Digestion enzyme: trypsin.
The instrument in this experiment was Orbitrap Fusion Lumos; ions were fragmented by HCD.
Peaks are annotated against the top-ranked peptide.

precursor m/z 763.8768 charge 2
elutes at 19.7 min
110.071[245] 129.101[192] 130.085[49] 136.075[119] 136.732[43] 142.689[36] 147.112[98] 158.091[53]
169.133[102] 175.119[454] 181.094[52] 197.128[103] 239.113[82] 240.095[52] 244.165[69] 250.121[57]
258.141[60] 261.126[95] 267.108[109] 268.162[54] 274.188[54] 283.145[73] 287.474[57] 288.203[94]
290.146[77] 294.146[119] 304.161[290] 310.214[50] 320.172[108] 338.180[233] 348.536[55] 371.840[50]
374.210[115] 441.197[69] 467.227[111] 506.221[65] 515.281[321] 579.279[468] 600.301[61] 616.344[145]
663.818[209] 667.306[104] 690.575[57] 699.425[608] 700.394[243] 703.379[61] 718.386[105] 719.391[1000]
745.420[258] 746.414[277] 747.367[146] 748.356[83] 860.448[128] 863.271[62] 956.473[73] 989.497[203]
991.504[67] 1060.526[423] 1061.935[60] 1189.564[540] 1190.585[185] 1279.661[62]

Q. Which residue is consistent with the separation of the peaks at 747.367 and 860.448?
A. The gap is 113.081, which matches leucine or isoleucine (L/I), residue mass 113.084.

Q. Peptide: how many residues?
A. Residue count: 13.

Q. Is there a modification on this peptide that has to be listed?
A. No reportable modification.

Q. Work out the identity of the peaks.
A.
- y1, 175.119
- y2, 304.161
- y4, 506.221
- y6, 747.367
- y7, 860.448
- y8, 989.497
- y9, 1060.526
- y10, 1189.564
- y11++, 663.818
- b3, 338.180
- b4, 467.227
- b6, 667.306
- y1-NH3, 158.091
- b3-H2O, 320.172
- Imm-H, 110.071

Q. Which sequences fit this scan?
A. SLHEAELLQSDER
Estimated probability: 99%
Other possibilities: none close